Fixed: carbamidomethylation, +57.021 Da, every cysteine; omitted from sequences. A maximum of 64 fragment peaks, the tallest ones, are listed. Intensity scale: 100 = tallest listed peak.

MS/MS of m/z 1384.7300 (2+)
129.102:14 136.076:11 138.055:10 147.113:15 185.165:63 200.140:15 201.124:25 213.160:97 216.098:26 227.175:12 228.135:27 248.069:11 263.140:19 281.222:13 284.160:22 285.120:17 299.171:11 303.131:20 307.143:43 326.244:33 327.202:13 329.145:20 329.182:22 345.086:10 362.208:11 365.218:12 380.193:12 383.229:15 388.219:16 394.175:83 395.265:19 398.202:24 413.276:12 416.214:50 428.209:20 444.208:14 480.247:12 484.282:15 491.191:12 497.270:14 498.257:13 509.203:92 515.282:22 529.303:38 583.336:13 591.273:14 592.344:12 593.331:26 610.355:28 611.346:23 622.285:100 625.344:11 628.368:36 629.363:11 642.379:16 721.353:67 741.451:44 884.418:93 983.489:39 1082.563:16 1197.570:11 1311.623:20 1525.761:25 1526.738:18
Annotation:
* 622.285 = y5
* 213.160 = b2
* 884.418 = y7
* 509.203 = y4
* 394.175 = y3
* 721.353 = y6
* 185.165 = a2
* 416.214 = int LSTN
* 741.451 = b7
* 307.143 = y2
* 983.489 = y8
* 628.368 = b6
* 326.244 = b3
* 610.355 = b6-H2O
* 228.135 = int NI
* 216.098 = int TN
* 201.124 = int LS
* 1525.761 = y13
* 611.346 = b6-NH3
* 329.182 = int TNI
* 303.131 = int STN
* 1311.623 = y11
* 329.145 = int NDV
* 263.140 = int VY
* 395.265 = b4-H2O
* 285.120 = int STN-H2O
* 1082.563 = y9
* 147.113 = y1
* 200.140 = int NI-CO
* 444.208 = int TIND
* 129.102 = y1-H2O
* 491.191 = y4-H2O
* 227.175 = int IL
* 413.276 = b4
* 362.208 = int VVY
* 248.069 = int SC
* 136.076 = imm Y
* 299.171 = int NIA
* 1197.570 = y10
Putative peptide: VILSTNIAETSITINDVVYVIDSCK picked at isotope +1 [90%]
PTMs: only the fixed ones
Formula: C121H203N29O42S
Calculated mass: 2766.4361 Da
From protein: ATP-dependent RNA helicase A (DHX9, Q08211)
Residues whose order the peaks leave open: V1-I2, T5-N6, A8-I12, T13-I14

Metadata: Species of origin: Homo sapiens. Digestion: trypsin. Peptide fragmentation: HCD.